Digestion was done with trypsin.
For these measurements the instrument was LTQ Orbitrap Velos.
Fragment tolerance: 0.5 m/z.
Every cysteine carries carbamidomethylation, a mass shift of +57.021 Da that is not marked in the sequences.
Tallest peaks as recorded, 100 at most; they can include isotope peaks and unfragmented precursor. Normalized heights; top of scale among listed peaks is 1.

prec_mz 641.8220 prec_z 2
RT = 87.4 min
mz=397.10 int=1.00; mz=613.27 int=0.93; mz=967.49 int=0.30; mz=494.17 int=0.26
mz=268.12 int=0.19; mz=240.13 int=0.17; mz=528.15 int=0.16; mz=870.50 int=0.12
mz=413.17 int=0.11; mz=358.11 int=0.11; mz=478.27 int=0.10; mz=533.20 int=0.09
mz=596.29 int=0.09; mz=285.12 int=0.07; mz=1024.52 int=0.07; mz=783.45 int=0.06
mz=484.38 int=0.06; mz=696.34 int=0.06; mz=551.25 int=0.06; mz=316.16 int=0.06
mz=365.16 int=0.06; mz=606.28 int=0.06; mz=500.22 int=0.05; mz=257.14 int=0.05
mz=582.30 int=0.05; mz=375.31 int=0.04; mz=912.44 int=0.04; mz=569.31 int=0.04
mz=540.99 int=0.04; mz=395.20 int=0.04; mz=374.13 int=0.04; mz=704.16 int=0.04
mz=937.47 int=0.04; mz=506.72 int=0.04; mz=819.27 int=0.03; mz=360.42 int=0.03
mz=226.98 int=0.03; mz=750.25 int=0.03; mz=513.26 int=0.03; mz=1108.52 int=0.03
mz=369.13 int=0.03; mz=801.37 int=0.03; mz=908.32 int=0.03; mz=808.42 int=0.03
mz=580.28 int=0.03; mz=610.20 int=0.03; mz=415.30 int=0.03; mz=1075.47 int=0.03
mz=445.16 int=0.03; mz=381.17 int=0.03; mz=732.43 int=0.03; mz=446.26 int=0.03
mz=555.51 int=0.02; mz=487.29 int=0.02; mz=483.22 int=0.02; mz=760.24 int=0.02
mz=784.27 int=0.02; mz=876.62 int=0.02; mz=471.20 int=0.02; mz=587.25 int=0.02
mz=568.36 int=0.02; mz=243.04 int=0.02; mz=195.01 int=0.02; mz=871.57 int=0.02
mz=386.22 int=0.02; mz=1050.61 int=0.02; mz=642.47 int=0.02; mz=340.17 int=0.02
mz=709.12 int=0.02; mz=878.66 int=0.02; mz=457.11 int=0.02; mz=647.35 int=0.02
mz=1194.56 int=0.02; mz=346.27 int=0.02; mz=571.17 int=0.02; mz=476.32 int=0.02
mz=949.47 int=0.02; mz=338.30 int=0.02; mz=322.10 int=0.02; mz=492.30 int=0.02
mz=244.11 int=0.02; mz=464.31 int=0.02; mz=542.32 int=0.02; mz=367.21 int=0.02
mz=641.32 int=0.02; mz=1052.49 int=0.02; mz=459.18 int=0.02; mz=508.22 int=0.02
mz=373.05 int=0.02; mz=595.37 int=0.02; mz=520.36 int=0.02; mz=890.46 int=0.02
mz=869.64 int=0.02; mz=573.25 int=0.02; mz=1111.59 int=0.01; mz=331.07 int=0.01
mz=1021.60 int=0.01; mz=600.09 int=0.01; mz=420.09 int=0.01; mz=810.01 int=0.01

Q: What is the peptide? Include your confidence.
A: SDLPSSYSASLR (0.99)

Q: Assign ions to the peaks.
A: [(375.31, "y3"), (446.26, "y4"), (533.20, "y5"), (696.34, "y6"), (783.45, "y7"), (870.50, "y8"), (967.49, "y9"), (316.16, "b3"), (413.17, "b4"), (500.22, "b5"), (587.25, "b6"), (750.25, "b7"), (908.32, "b9"), (1108.52, "b11"), (358.11, "y3-NH3"), (395.20, "b4-H2O"), (569.31, "b6-H2O"), (819.27, "b8-H2O"), (784.27, "y7 isotope"), (871.57, "y8 isotope")]

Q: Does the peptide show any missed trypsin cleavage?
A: None present.